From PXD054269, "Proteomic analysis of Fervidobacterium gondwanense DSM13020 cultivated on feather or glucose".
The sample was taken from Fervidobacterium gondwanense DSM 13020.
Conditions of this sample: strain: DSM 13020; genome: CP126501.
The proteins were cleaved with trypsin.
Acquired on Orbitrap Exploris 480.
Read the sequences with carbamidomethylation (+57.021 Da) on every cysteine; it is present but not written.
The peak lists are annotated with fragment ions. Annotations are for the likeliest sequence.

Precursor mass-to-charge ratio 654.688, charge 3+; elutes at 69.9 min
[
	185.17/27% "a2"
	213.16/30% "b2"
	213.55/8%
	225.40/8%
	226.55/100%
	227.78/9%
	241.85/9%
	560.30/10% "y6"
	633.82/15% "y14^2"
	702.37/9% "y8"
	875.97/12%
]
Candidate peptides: {"VLIICPHDAVAAAAAAEAAK": "low, 60%"}